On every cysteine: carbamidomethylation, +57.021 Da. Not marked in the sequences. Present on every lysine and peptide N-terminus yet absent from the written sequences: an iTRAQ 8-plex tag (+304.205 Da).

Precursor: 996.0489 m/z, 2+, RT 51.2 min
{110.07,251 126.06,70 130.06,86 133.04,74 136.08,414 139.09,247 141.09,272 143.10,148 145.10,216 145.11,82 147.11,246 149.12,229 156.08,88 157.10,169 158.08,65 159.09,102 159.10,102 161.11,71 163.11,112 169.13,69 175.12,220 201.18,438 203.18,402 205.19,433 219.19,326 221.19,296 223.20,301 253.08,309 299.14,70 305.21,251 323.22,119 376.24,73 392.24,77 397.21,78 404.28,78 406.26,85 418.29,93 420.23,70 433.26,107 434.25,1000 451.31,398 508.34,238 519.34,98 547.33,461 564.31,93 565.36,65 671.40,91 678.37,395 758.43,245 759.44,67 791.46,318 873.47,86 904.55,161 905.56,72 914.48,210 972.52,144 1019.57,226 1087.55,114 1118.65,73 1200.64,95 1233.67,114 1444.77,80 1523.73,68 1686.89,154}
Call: EIMLLDVN[+0.9840]SYGK
Confidence in the match: 0.99
Modifications: deamidation on N8; Molecular formula: C75[13C]14H147N19[15N]2O27S; Precursor error: -3.7 ppm; Intensity explained: 41%; Cleavages seen: 11 of 11; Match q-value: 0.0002; Protein match: Gamma-interferon-inducible lysosomal thiol reductase (C7M84_018780, A0A423SGN1); Protein's organism: Penaeus vannamei; Stretches of unproven order: none
Peaks accounted for:
- immonium Y, 136.08
- a1, 406.26
- b1, 434.25
- y1, 451.31
- y2, 508.34
- a2, 519.34
- b2, 547.33
- y3, 671.40
- b3, 678.37
- y4, 758.43
- b4, 791.46
- y5, 873.47
- b5, 904.55
- y6, 972.52
- b6, 1019.57
- y7, 1087.55
- b7, 1118.65
- y8, 1200.64
- b8, 1233.67
- y10, 1444.77
- b11-NH3, 1523.73

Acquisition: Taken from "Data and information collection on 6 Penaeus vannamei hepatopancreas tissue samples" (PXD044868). organism=Penaeus vannamei. The sample: material: hepatopancreas; treatment: white spot syndrome virus infection; time: 12 h post infection. Protease used: trypsin. The instrument in this experiment was Q Exactive HF.